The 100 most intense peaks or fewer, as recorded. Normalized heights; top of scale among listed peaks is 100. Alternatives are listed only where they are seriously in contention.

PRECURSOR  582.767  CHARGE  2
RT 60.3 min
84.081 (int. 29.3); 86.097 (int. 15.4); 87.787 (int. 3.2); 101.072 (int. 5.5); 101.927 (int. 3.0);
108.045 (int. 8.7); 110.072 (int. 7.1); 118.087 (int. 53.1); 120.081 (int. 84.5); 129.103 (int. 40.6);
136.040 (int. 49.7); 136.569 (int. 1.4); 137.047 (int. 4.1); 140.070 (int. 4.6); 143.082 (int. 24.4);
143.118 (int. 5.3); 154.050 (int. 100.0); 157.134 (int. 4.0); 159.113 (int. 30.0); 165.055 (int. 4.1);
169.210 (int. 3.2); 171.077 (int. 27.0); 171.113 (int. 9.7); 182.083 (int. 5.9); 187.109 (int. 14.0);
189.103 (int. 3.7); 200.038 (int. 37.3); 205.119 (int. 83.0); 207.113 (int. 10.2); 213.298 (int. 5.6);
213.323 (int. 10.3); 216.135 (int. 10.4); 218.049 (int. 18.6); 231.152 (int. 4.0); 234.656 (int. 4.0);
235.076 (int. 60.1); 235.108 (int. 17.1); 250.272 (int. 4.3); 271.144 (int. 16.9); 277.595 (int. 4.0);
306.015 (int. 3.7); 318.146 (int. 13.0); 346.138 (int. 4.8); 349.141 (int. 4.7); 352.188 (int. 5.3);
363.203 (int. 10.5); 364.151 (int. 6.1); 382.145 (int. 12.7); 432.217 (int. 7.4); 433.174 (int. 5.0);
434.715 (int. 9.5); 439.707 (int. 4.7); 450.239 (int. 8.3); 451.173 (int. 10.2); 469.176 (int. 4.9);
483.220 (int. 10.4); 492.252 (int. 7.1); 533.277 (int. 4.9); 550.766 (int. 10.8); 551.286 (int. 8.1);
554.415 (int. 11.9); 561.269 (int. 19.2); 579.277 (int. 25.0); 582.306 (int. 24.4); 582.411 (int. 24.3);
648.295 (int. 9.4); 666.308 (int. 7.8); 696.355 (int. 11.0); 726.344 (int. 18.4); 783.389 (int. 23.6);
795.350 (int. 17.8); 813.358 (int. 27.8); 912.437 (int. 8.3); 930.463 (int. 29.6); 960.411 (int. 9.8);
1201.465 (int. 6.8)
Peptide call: SM[+15.9949]FSKSEFSV [firm]
Formula: C51H77N11O18S
Calculated monoisotopic mass: 1163.5169 Da
Bond coverage: 6 of 9
Source protein: Sorting nexin-2 (SNX2, O60749)
Residues: 171-180
Taxon: Homo sapiens
Neutral mass: 1163.519 Da
Order not fixed by the main ion series: S1-M2, K5-E7
Explained peaks: 120.08 [imm F], 205.12 [y2], 235.08 [b2], 118.09 [y1], 930.46 [y8], 84.08 [imm K-17], 813.36 [b7], 171.08 [b2-64], 783.39 [y7], 795.35 [b7-18], 187.11 [y2-18], 318.15 [b3-64], 382.15 [b3], 696.36 [y6], 550.77 [p-64^2+], 363.20 [int. FSK], 451.17 [b4-18], 960.41 [b8], 450.24 [int. FSKS], 912.44 [y8-18], 364.15 [int. SEF], 352.19 [y3], 469.18 [b4], 533.28 [b5-64], 346.14 [int. SEF-18]

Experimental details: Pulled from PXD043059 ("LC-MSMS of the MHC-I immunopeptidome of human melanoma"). The sample was prepared from Homo sapiens. Sample details: extract: MHC class I immunoprecipitated peptides. Enzyme field: none; sample not digested. What were the spectra measured on? orbitrap.